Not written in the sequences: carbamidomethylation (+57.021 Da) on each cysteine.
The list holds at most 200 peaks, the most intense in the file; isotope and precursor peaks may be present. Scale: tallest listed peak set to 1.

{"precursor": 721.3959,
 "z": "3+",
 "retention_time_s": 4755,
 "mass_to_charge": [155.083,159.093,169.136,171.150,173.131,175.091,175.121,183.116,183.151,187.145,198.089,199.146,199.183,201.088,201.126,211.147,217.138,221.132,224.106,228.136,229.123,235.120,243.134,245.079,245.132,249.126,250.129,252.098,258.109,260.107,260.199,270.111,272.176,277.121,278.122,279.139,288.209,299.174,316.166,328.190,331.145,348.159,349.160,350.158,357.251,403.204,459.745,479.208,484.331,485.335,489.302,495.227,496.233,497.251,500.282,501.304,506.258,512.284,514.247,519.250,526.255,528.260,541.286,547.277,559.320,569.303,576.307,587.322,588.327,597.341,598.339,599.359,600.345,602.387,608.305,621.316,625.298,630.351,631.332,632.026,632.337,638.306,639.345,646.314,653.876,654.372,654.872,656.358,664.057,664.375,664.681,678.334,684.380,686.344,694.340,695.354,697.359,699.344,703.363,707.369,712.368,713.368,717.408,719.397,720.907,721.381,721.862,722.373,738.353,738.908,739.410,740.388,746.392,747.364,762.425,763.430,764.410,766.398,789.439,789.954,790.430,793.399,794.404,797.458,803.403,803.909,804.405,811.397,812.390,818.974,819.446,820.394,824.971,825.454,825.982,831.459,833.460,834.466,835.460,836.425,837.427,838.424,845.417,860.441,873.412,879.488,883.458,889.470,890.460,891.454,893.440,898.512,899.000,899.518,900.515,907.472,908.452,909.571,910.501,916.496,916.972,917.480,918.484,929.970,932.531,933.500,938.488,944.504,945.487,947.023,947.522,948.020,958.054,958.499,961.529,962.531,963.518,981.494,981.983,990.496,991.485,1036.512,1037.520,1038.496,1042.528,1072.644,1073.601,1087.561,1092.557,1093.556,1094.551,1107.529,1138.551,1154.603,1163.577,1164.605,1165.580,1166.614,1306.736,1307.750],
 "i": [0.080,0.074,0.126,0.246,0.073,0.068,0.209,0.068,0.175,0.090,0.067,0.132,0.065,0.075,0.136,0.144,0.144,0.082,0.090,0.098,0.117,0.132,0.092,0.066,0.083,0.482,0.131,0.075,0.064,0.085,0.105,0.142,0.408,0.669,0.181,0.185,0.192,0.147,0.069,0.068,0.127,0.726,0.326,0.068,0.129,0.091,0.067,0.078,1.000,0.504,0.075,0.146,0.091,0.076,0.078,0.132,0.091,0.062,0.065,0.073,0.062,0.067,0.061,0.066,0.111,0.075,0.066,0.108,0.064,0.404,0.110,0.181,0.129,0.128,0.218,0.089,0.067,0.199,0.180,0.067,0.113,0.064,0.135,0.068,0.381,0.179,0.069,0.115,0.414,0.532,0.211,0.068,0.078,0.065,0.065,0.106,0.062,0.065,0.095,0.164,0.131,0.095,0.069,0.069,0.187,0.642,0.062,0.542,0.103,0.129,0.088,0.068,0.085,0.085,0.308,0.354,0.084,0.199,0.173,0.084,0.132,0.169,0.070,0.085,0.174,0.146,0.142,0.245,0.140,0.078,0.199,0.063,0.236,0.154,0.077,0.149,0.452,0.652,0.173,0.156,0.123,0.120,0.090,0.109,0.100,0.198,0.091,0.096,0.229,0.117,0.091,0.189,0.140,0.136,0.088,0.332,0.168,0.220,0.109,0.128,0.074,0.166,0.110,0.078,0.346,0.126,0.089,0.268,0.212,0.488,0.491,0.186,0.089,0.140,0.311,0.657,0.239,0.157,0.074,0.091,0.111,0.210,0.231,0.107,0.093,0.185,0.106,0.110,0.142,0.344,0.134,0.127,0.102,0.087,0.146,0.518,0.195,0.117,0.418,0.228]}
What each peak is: y4-NH3++ 201.126 | b3-H2O 252.098 | y2 260.199 | b3 270.111 | y5 489.302 | y6 602.387 | y12++ 653.876 | y14++ 738.908 | y14++ isotope 739.410 | y15++ 789.439 | y16++ 824.971 | y17++ 898.512 | y9 909.571 | y18++ 947.023 | y18++ isotope 947.522 | y18++ 2nd isotope 948.020 | y10 1072.644 | y12 1306.736 | y12 isotope 1307.750
Plausible peptides: {"DGPPFATGLPHYGHILAGTIK": "probable, 85%"}
Modified residues: none
Elemental formula: C101H152N26O27
Bond coverage: 11 of 20
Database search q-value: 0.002
Source protein: Isoleucine--tRNA ligase, cytoplasmic (IARS1, P41252)
Organism: Homo sapiens
Precursor neutral mass: 2161.166 Da
Stretches of unproven order: D1-P3, G8-L9, P10-H11, G13-I15, A17-T19, I20-K21

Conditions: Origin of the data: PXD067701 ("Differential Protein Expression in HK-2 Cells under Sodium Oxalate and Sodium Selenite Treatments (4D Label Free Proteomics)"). Taxon: Homo sapiens. Recorded for this sample: strain: HK-2; material: cells. Enzymatic digestion was performed using trypsin. Note that the data were acquired on Q Exactive with HCD fragmentation.